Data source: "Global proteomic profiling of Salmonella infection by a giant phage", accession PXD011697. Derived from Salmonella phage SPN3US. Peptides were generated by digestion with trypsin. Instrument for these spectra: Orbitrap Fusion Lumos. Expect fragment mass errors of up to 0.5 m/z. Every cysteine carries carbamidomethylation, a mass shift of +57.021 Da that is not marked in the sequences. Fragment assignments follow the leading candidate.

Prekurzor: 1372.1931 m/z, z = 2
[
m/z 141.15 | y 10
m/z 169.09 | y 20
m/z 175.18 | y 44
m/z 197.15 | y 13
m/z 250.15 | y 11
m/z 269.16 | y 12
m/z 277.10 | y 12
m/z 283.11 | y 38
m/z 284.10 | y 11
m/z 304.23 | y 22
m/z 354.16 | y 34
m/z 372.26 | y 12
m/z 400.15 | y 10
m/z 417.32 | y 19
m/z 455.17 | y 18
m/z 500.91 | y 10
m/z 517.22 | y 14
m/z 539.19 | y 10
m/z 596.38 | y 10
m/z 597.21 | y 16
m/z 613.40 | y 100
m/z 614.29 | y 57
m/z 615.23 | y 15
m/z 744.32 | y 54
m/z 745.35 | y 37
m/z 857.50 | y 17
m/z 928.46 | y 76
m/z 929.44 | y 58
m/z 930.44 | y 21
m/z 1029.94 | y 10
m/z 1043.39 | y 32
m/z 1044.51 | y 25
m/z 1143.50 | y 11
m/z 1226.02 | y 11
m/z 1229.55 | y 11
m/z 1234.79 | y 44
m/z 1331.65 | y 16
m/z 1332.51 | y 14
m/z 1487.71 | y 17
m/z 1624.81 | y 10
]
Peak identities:
175.18 y1
277.10 b2
304.23 y2
400.15 y3-NH3
417.32 y3
596.38 y5-NH3
613.40 y5
744.32 y6
857.50 y7
928.46 y8
1043.39 y9
1044.51 y9 isotope
1229.55 y11 or a12
Best candidate: LYPANATTNSSHGVTSVDAIMPVLER
Confidence in the match: fairly high, 90%
Modifications: none
Chemical formula: C118H191N33O40S
Explained intensity: 44%
Cleavages seen: 9 of 25
Observed mass: 2742.372 Da